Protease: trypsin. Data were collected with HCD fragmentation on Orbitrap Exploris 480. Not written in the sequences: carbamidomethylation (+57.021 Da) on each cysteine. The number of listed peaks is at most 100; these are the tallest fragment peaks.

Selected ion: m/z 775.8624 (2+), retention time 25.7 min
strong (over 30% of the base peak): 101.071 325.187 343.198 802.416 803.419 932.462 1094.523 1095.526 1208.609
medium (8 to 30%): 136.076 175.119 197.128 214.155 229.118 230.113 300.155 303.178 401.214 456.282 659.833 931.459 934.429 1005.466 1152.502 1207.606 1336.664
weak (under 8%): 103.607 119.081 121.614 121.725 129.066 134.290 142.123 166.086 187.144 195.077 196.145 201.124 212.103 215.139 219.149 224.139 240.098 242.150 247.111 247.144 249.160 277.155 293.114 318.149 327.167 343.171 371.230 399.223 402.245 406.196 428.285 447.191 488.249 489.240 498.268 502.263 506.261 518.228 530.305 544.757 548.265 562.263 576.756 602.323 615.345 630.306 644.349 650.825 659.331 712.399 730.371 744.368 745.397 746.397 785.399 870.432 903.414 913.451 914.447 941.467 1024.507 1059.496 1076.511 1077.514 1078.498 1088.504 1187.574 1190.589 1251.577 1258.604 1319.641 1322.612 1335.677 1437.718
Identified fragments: y1 +R 175.119 | y3 +PE 401.214 | y4 +T 502.263 | y5 +I 615.345 | y6 +D 730.371 | y8 +GM[Oxidation] 934.429 | y9 +A 1005.466 | y10 +M[Oxidation] 1152.502 | y10²⁺ 576.756 | y11 +V 1251.577 | y12 +A 1322.612 | b2 +VE 229.118 | b3 +A 300.155 | b4 +V 399.223 | y8-CH4SO 870.432 | y9-CH4SO 941.467 | y10-CH4SO 1088.504 | y10-CH4SO²⁺ 544.757 | y11-CH4SO 1187.574 | y12-CH4SO 1258.604 | a2 201.124 | a4 371.230
Likeliest peptide: VEAVM[Oxidation]AGM[Oxidation]DITPER
Estimated probability: 0.90
Formula: C63H107N17O24S2
Calculated monoisotopic mass: 1549.7116 Da
Apparently also in the isolation window: ITQIYEGTNQVQR [z=2] - b2 215.139 | y2 303.178 | b3 343.198 | y3 402.245 | b4 456.282 | y4 530.305 | y5 644.349 | y6 745.397 | y7 802.416 | y8 931.459 | y9 1094.523 | y10 1207.606